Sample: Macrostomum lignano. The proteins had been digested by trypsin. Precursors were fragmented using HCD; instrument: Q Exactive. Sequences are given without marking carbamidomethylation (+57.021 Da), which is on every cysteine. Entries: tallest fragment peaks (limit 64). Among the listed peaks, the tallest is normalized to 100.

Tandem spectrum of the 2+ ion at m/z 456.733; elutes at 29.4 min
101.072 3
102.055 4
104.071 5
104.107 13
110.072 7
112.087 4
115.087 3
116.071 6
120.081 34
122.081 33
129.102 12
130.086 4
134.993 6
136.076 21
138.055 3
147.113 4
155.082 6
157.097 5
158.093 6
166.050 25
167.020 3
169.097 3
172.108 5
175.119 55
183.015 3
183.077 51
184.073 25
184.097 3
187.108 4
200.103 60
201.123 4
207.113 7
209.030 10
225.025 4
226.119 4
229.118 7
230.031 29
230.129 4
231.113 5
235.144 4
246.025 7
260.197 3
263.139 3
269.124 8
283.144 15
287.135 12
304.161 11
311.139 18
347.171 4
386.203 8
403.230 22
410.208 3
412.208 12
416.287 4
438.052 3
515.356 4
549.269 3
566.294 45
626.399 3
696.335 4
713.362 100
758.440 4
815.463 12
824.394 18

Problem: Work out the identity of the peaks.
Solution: 713.362 = y_5; 200.103 = b_2; 175.119 = y_1; 183.077 = b_2-NH3; 566.294 = y_4; 120.081 = imm(F); 403.230 = y_3; 136.076 = imm(Y); 311.139 = int FY; 824.394 = y_6-NH3; 283.144 = int FY-CO; 287.135 = y_2-NH3; 412.208 = y_6-H2O++; 304.161 = y_2; 386.203 = y_3-NH3; 229.118 = int VE; 158.093 = y_1-NH3; 172.108 = a_2; 235.144 = int YV-CO; 201.123 = int VE-CO; 102.055 = imm(E); 347.171 = b_3; 696.335 = y_5-NH3; 112.087 = imm(R-NH3); 101.072 = imm(Q); 263.139 = int YV; 549.269 = y_4-NH3; 410.208 = int FYV

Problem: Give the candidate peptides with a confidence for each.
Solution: AQFYVER, 99%

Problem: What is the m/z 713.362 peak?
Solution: m/z 713.362 is labelled y_5, which refers to the last 5 residues (FYVER), charge 1+.